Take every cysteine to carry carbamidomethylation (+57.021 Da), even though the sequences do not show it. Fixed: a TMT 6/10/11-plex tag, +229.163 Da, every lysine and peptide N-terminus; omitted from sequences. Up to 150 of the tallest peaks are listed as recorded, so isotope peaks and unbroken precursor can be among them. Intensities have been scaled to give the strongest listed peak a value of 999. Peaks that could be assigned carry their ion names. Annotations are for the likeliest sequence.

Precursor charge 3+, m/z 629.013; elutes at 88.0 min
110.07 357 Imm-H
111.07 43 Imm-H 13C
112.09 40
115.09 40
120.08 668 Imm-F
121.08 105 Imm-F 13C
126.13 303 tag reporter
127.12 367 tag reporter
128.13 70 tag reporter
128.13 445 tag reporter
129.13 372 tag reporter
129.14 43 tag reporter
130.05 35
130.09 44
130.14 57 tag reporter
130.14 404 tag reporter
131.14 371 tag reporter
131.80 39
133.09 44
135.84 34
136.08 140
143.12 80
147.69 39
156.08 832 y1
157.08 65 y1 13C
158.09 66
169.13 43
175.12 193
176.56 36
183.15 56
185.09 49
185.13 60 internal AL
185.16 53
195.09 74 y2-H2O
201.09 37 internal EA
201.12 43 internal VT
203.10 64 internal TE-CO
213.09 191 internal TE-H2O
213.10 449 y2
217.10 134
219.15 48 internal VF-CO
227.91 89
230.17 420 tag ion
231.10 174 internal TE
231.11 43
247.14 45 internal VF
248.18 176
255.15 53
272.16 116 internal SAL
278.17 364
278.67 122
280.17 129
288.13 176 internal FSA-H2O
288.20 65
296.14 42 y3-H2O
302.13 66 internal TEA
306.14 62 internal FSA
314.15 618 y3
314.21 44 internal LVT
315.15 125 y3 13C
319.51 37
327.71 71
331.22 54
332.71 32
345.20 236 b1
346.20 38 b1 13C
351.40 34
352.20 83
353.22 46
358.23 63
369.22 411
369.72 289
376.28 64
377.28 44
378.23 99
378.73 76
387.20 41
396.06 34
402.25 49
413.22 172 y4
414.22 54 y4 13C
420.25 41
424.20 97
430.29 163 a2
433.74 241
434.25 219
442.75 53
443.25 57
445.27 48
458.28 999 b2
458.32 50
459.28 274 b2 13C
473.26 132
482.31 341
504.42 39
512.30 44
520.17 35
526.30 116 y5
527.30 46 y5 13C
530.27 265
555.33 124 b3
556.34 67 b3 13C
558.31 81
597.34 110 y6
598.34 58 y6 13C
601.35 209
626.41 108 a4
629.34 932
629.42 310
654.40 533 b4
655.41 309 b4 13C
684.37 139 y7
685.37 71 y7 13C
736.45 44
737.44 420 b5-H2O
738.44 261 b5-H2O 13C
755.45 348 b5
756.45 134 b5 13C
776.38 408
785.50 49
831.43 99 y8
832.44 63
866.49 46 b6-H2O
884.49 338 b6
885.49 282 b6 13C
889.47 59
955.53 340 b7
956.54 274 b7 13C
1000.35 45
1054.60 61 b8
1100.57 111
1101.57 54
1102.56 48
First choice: DLPVTEAVFSALVTGH - high, 99%
Modifications: only the fixed ones; Calculated mass: 1884.0196 Da; Intensity explained: 63%; Protein match: Leucine-rich PPR motif-containing protein, mitochondrial (LRPPRC, P42704); Position in protein: 227-242; Measured neutral mass: 1884.017 Da; Stretches of unproven order: none

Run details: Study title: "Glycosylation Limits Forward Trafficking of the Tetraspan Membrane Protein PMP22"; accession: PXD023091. In terms of species, the sample is from Homo sapiens. The proteins were cleaved with trypsin. Method used for fragmentation: HCD.